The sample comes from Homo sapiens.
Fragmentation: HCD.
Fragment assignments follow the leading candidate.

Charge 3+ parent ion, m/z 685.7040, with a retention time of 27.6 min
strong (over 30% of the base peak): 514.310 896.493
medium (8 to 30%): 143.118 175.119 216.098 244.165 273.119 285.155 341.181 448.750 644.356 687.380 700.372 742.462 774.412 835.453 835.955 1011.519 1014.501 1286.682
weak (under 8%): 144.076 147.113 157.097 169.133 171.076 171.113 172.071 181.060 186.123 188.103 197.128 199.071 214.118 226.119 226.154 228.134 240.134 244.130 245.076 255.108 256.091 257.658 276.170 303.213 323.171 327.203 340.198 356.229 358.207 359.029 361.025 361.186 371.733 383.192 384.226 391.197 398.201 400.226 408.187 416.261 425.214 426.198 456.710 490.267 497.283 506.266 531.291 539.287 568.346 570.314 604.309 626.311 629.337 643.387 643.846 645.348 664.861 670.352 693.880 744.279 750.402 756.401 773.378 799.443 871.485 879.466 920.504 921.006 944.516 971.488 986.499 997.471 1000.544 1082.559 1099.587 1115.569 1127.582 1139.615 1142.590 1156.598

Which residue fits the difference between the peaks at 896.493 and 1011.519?
The difference is 115.026, which corresponds to aspartate (D), residue mass 115.027.

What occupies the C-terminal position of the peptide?
R, that is, arginine.

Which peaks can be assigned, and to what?
mz,ion
143.12,GL-CO internal
144.08,NG-CO internal
169.13,PV-CO internal
171.11,GL internal
172.07,NG internal
175.12,y1
186.12,NV-CO internal
188.10,a2
197.13,PV internal
199.07,b2-NH3
214.12,NV internal
216.10,b2
228.13,IN internal
244.13,KD internal
255.11,b3-H2O
256.09,b3-NH3
257.66,y4++
273.12,b3
276.17,FK internal
285.16,NGL internal
303.21,y2
327.20,INV internal
340.20,PNK internal
341.18,KDP internal
361.19,NVF internal
383.19,DPVA internal
384.23,GINV internal
391.20,FKD internal
400.23,y7++
425.21,b5-H2O
426.20,b5-NH3
448.75,y8++
490.27,VFKD internal
497.28,y4-NH3
506.27,y9++
514.31,y4
539.29,b6-NH3
570.31,y10++
629.34,y5
643.85,y11++
670.35,b7
700.37,y6
750.40,y13++
799.44,y7
835.45,y15++
835.96,y15++ M+1
879.47,y8-NH3
896.49,y8
920.50,y17++
921.01,y17++ M+1
1011.52,y9
1139.62,y10
1142.59,b11-NH3
1286.68,y11

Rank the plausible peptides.
TNGLGINVFKDPVADPNKR - 0.99

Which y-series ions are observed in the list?
y1, y2, y4, y5, y6, y7, y8, y9, y10, y11, y13, y15 and y17.

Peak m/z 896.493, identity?
What appears at m/z 896.493 is y8, namely the last 8 residues (PVADPNKR), charge 1+.